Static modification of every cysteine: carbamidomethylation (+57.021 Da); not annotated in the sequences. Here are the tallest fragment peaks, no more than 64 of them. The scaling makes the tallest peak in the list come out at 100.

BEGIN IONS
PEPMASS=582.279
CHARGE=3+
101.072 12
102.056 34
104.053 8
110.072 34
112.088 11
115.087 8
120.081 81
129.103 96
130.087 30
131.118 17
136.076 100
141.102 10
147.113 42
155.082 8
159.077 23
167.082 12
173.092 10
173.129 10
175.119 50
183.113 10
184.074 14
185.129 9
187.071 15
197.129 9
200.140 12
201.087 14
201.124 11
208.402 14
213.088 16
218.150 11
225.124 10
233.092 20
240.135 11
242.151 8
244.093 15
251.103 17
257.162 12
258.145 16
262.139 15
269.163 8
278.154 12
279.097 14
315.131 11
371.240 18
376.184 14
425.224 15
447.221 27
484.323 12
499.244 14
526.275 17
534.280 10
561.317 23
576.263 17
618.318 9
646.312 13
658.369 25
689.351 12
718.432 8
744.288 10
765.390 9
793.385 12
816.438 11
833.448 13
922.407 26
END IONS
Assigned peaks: y1 = 147.113 | y2 = 262.139 | y3 = 376.184 | y4 = 447.221 | y5 = 576.263 | y6 = 689.351 | b2 = 187.071 | y1-18 = 129.103 | y1-17 = 130.087 | a2 = 159.077 | E immonium = 102.056
What it could be: {"DALNEALAEELEANDK": "fairly confident"}
Modified residues: none | Monoisotopic mass: 1743.8163 Da | Intensity explained: 27% | Taxon: Neurospora crassa | Measured neutral mass: 1743.815 Da | Stretches of unproven order: D1-A2, L3-E10

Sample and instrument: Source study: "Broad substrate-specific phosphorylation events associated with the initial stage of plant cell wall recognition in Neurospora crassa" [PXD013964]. The biological material was derived from Neurospora crassa. Cleaved with trypsin. The instrument was Q Exactive.